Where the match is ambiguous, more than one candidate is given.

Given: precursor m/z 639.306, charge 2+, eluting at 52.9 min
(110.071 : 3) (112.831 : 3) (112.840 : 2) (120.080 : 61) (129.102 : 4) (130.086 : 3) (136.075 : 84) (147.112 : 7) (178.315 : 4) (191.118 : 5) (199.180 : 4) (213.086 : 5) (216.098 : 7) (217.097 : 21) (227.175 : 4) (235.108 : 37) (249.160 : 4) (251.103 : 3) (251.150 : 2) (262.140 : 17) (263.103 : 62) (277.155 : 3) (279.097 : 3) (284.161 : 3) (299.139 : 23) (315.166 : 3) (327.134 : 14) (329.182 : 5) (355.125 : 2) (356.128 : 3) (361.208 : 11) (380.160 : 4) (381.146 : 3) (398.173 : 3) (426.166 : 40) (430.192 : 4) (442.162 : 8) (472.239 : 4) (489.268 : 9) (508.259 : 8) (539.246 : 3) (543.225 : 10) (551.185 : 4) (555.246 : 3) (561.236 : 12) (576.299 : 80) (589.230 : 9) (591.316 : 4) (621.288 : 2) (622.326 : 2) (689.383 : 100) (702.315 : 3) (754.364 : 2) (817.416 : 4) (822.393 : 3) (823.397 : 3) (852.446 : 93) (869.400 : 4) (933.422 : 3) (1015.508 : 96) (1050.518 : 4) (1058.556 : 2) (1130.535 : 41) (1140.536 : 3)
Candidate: FDYYISQVDK [0.99]
Calculated monoisotopic mass: 1276.5976 Da
Backbone bonds with an ion: 9 of 9
Order not fixed by the main ion series: none
Peaks accounted for: 120.080 imm. F, 129.102 y1-H2O, 130.086 y1-NH3, 136.075 imm. Y, 147.112 y1, 216.098 internal SQ, 235.108 a2, 249.160 internal YI-CO, 251.103 internal DY-CO, 262.140 y2, 263.103 b2, 277.155 internal YI, 279.097 internal DY, 299.139 internal YY-CO, 315.166 internal SQV, 327.134 internal YY, 329.182 internal ISQ, 361.208 y3, 398.173 a3, 426.166 b3, 430.192 internal SQVD, 442.162 internal DYY, 472.239 y4-NH3, 489.268 y4, 508.259 y8²⁺, 555.246 internal DYYI, 561.236 a4, 576.299 y5, 589.230 b4, 689.383 y6, 702.315 b5, 852.446 y7, 1015.508 y8, 1130.535 y9

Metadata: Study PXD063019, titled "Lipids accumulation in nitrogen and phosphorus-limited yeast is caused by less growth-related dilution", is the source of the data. Species in the dataset: Yarrowia lipolytica and Rhodotorula toruloides. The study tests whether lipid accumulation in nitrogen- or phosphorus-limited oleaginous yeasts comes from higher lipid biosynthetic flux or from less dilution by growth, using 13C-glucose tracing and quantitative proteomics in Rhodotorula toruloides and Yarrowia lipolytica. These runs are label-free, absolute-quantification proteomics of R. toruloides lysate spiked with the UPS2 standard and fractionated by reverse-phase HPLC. The sample: strain: IFO0880; material: cells; method: label-free data-dependent acquisition, Orbitrap Fusion Lumos. The proteins were cleaved with trypsin. Ions fragmented via HCD.